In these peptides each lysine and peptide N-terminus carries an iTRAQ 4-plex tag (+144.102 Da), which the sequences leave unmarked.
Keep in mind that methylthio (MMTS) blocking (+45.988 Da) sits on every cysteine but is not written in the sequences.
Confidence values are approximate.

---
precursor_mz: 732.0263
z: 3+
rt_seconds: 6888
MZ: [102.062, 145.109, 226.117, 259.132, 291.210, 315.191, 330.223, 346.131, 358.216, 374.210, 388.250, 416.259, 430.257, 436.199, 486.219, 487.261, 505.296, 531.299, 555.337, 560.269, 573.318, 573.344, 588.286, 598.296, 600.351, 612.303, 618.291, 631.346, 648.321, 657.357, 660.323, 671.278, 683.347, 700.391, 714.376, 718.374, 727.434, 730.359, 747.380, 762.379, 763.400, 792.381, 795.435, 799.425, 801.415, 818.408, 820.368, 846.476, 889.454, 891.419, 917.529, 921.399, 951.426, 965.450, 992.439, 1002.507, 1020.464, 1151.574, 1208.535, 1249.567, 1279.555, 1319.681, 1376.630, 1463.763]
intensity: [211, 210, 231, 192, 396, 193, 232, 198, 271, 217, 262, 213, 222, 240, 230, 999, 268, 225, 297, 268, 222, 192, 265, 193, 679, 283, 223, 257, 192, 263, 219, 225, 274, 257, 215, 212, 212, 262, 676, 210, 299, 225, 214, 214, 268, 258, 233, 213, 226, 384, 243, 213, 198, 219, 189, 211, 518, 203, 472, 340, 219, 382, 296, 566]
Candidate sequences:
  GGVEIM(ox)APAGMEEMTNQLR, probability 0.90
Modifications: oxidation on M6; Formula: C87[13C]3H152N25[15N]O31S3; Mass error: +10.1 ppm; Bonds covered: 12 of 18; Species: Acidithiobacillus ferrooxidans; Precursor neutral mass: 2193.057 Da; Residues whose order the peaks leave open: G1-V3, G10-M11, T15-N16, Q17-R19
Interpreted peaks: 416.26 = y3, 631.35 = y5, 762.38 = y6, 891.42 = y7, 1020.46 = y8, 1208.54 = y10, 1279.56 = y11, 1376.63 = y12, 358.22 = b3, 487.26 = b4, 600.35 = b5, 747.38 = b6, 818.41 = b7, 330.22 = a3, 226.12 = internal PAG, 145.11 = whole tag

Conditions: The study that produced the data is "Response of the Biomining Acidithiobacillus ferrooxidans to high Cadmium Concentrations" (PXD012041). Taxonomy: Acidithiobacillus ferrooxidans ATCC 53993. Sample conditions: strain: ATCC 53993; material: cells; itraq mix: control (114), adapted to 100 mM CdSO4 (115), 60 min shock in 75 mM CdSO4 (116). Proteins were proteolysed with trypsin. Which instrument? TripleTOF 5600.